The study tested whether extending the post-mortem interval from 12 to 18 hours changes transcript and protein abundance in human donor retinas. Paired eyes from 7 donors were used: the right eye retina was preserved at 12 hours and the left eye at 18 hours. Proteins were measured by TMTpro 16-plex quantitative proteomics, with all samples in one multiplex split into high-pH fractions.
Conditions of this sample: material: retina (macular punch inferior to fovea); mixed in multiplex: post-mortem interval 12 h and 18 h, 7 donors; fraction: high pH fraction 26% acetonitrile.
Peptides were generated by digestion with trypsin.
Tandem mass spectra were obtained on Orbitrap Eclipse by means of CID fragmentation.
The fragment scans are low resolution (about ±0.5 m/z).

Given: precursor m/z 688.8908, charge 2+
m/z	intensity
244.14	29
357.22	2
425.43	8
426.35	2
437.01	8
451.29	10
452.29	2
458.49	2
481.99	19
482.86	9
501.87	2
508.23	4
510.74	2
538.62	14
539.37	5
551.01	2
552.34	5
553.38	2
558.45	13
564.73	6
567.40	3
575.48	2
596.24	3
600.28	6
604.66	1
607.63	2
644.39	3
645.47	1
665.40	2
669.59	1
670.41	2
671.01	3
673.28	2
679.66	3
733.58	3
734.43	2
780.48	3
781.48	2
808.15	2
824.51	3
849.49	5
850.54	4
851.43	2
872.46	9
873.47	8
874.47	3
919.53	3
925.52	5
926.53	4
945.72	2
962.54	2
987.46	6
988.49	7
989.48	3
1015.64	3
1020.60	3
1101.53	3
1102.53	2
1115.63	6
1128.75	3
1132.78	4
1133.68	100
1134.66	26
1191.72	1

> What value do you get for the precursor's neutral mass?
Multiplying (m/z − 1.00728) by 2 gives a neutral mass of 1375.767 Da.

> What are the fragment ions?
y2 +PQ 244.14, y5 +WTL 644.39, y7 +EV 872.46, b4 733.58, b5 +W 919.53, b6 +T 1020.60, b7 +L 1133.68, b7-H2O 1115.63, y5 iso1 645.47, b4 iso1 734.43, b7 iso1 1134.66

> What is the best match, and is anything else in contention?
{"(+304.21)-VTEVWTLPQ": "confident"}

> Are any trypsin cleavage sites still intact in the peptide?
Missed cleavages: none.